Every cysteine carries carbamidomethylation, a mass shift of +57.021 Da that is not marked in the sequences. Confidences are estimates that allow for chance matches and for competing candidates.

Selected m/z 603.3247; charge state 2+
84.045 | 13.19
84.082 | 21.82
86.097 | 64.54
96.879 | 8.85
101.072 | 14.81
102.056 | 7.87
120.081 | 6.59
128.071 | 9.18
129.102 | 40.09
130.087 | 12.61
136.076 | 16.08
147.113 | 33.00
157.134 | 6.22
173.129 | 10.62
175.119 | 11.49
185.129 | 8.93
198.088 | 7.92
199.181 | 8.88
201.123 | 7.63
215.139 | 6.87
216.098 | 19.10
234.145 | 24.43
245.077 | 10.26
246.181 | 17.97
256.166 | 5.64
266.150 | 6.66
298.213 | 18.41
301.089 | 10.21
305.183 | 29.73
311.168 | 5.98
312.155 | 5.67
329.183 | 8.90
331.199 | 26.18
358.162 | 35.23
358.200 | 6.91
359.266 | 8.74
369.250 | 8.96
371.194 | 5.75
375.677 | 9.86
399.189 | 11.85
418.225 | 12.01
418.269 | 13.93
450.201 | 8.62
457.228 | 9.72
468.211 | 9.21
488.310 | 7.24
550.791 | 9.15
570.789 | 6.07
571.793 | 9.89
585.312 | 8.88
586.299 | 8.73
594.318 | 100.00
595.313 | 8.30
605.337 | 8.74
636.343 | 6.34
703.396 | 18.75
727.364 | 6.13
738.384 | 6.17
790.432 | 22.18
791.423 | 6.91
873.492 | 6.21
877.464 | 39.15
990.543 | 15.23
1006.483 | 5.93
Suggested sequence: QSISSVSVSPSK
Conf.: firm, 99%
Runners-up: none close
Modifications: none
Chemical formula: C50H88N14O20
Calculated mass: 1204.6299 Da
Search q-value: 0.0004
Source protein: Serine/threonine-protein kinase GIN4 (GIN4, Q12263)
Location: 381-392
Observed mass: 1204.635 Da
Order not fixed by the main ion series: Q1-S2, V6-S9
Peak assignments: {"84.045": "imm. Q-NH3", "84.082": "imm. K-NH3", "86.097": "imm. L/I", "101.072": "a1", "129.102": "y1-H2O", "130.087": "y1-NH3", "147.113": "y1", "173.129": "internal SI-CO", "198.088": "b2-H2O", "201.123": "internal SI", "216.098": "b2", "234.145": "y2", "311.168": "b3-H2O", "312.155": "b3-NH3", "329.183": "b3", "331.199": "y3", "371.194": "internal SVSP", "399.189": "b4-NH3", "594.318": "prec-H2O++", "703.396": "y7", "790.432": "y8", "877.464": "y9", "990.543": "y10"}

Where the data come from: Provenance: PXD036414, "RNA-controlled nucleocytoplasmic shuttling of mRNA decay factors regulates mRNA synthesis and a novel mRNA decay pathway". Sample organism: Saccharomyces cerevisiae. Sample details: treatment: anti-FLAG pull-down (bait Xrn1-FLAG); extract: SDS-PAGE in-gel tryptic digest. Enzyme: trypsin. The fragmentation method was HCD, and the measurements were made on Q Exactive.